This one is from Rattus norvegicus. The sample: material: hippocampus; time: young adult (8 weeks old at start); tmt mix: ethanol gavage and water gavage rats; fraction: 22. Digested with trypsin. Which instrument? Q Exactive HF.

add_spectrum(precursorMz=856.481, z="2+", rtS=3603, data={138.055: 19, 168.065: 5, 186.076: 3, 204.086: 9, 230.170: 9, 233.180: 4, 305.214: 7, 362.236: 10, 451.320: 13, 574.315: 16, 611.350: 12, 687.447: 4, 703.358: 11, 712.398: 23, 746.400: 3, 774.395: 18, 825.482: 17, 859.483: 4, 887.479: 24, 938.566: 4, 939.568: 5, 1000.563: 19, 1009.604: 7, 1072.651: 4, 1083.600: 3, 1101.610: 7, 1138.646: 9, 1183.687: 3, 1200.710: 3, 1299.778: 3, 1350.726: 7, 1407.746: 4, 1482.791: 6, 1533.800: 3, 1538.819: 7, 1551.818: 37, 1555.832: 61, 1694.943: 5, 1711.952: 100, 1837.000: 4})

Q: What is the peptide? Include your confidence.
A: (tmtpro)-GPDEALLTC(cam)K(tmtpro) (prob. 99%)

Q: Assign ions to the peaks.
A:
- 451.320: y1
- 611.350: y2
- 712.398: y3
- 825.482: y4
- 938.566: y5
- 1009.604: y6
- 1138.646: y7
- 1350.726: y9
- 362.236: b1
- 574.315: b3
- 703.358: b4
- 774.395: b5
- 887.479: b6
- 1000.563: b7
- 1101.610: b8
- 1083.600: b8-18
- 746.400: a5
- 859.483: a6
- 1711.952: p
- 305.214: whole tag
- 939.568: y5 iso1

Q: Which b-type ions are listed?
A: b1, b3, b4, b5, b6, b7 and b8.

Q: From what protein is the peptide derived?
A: Tetratricopeptide repeat protein 7B (Ttc7b, A0A8I6A7F1), residues 598 to 607.

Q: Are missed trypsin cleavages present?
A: No missed sites.